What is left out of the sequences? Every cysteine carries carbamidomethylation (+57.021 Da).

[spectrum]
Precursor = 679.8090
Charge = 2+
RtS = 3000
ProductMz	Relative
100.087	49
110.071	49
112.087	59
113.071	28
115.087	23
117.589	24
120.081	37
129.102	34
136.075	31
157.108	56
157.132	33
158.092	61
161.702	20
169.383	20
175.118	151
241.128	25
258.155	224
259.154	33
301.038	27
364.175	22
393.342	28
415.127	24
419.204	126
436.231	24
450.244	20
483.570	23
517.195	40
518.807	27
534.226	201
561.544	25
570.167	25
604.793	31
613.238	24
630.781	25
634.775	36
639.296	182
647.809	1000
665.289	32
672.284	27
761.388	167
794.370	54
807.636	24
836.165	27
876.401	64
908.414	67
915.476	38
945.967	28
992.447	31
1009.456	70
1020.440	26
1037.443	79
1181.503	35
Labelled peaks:
m/z 112.087: R-NH3 immonium
m/z 120.081: F immonium
m/z 157.108: y1-H2O
m/z 158.092: y1-NH3
m/z 175.118: y1
m/z 258.155: y2-CH4SO
m/z 419.204: b3
m/z 517.195: b4-NH3
m/z 534.226: b4
m/z 647.809: prec-CH4SO++
m/z 761.388: y6-CH4SO
m/z 794.370: b6
m/z 908.414: b7
m/z 1020.440: b8-NH3
m/z 1037.443: y8-H2O
Rank 1: RFDDFLNEM[Oxidation]R (confident, 99%)
Modified residues: oxidation on M9
Formula: C58H87N17O19S
Intensity explained: 65%
Protein's organism: Nitrospira moscoviensis
Measured neutral mass: 1357.603 Da
Residues the ladder does not order: R1-D3, F5-L6, E8-M9

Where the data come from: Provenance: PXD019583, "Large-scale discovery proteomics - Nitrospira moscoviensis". The sample is from Nitrospira moscoviensis. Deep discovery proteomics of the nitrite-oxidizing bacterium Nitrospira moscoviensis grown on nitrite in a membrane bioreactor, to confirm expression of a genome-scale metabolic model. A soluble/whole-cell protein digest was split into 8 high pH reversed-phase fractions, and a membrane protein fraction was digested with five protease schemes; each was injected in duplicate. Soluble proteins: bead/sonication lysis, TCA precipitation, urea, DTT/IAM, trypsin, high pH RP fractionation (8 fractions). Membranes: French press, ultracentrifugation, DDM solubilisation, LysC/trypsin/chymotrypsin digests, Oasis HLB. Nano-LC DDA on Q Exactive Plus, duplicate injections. Sample conditions: run type: fraction series; strain: M-1; genome: NZ_CP011801.1; material: cells; medium: NOB mineral salts medium with nitrite; setting: membrane bioreactor, steady state; extract: soluble protein fraction, high pH reversed-phase fractionated; fraction: high pH fraction 5. Digested with trypsin.